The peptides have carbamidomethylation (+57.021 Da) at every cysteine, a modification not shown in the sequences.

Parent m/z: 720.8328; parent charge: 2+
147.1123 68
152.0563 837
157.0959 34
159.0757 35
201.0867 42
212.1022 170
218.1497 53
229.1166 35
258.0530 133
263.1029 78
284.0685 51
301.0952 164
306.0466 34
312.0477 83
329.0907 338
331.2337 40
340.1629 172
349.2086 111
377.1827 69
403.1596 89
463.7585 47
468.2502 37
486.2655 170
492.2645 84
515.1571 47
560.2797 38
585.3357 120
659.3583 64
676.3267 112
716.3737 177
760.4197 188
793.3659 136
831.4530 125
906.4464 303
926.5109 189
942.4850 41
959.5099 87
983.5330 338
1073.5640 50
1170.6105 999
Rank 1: CN(-nh3)AEGPLMVHTTK (likely)
Fragment ions:
147.1123 68 y1
152.0563 837 ?
157.0959 34 ?
159.0757 35 ?
201.0867 42 ?
212.1022 170 ?
218.1497 53 ?
229.1166 35 ?
258.0530 133 b2
263.1029 78 ?
284.0685 51 ?
301.0952 164 a3
306.0466 34 ?
312.0477 83 ?
329.0907 338 b3
331.2337 40 ?
340.1629 172 internal HTT
349.2086 111 y3
377.1827 69 ?
403.1596 89 ?
463.7585 47 y8^2+
468.2502 37 y4-18
486.2655 170 y4
492.2645 84 y9^2+
515.1571 47 b5
560.2797 38 ?
585.3357 120 y5
659.3583 64 ?
676.3267 112 ?
716.3737 177 y6
760.4197 188 ?
793.3659 136 ?
831.4530 125 ?
906.4464 303 ?
926.5109 189 y8
942.4850 41 ?
959.5099 87 ?
983.5330 338 y9
1073.5640 50 ?
1170.6105 999 ?

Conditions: Sample from Caenorhabditis elegans. Sample conditions: material: whole worm lysate, RNA bait pulldown; time: gravid adult; medium: NGM plates with E. coli HB101. The protein sample was treated with trypsin for digestion. Tandem mass spectra were obtained on Q Exactive. Fragment m/z values are singly charged equivalents where a charge could be assigned, and as recorded otherwise.